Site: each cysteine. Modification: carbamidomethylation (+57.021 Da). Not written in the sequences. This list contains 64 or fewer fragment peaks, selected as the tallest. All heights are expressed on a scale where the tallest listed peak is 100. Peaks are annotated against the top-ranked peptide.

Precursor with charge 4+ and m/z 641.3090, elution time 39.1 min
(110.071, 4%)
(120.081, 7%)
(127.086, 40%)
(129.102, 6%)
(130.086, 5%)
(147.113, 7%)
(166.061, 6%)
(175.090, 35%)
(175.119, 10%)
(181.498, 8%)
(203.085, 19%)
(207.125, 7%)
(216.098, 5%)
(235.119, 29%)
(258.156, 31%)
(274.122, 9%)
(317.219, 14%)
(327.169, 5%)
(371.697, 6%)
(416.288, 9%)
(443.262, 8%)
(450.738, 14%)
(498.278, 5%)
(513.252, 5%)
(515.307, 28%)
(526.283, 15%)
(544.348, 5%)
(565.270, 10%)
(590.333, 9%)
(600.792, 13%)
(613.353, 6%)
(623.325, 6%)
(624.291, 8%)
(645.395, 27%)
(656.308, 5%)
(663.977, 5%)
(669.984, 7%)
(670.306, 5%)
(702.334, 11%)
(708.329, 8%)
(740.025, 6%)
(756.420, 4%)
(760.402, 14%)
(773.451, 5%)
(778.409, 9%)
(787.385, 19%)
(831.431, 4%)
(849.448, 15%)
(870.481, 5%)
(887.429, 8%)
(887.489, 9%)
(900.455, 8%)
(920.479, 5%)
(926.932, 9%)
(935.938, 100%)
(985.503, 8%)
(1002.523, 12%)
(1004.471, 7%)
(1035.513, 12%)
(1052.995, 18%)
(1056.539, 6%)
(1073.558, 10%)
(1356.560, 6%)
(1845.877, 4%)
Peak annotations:
| m/z | ion |
|---|---|
| 175.12 | y1 +R |
| 515.31 | y4 +PSR |
| 258.16 | y4^2+ |
| 900.46 | y9 |
| 450.74 | y9^2+ |
| 565.27 | y12^2+ +GGD |
| 600.79 | y13^2+ +A |
| 708.33 | y15^2+ +SQ |
| 935.94 | y20^2+ |
| 624.29 | y20^3+ |
| 1004.47 | y21^2+ +H |
| 669.98 | y21^3+ |
| 1053.00 | y22^2+ +P |
| 702.33 | y22^3+ |
| 740.03 | y23^3+ +L |
| 787.39 | y25^3+ +AA |
| 203.09 | b2 +AM |
| 274.12 | b3 +A |
| 498.28 | y4-NH3 |
| 656.31 | y14-NH3^2+ |
| 926.93 | y20-H2O^2+ |
| 175.09 | a2 |
| 207.13 | PH-CO internal |
| 216.10 | SQ internal |
| 235.12 | PH internal |
| 327.17 | PSAA internal |
| 110.07 | immonium H |
Match: AMAALPHPSAAESQAGGDAAGADPSRR
Assignment confidence: 0.90
Modified residues: none | Precursor mass error: +1.1 ppm | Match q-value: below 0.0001 | Protein match: Splicing factor 3b, subunit 3, putative (TGME49_230960, A0A125YIG4) | Protein's organism: Toxoplasma gondii | Observed mass: 2561.207 Da
Likely co-fragmented peptide: KSQVFSTAADNQTQVGIK (3+, m/z 641.34): y1 147.11, y3 317.22, y4 416.29, b4 443.26, y5 544.35, b5 590.33, y6 645.40, y7 773.45, b7 778.41, b8 849.45, y9 1002.52, b10 1035.51, y10 1073.56

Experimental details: The sample is from Toxoplasma gondii ME49. Sample conditions: strain: ME49; extract: in-gel tryptic digest. Protease: trypsin. The instrument in this experiment was Orbitrap Eclipse.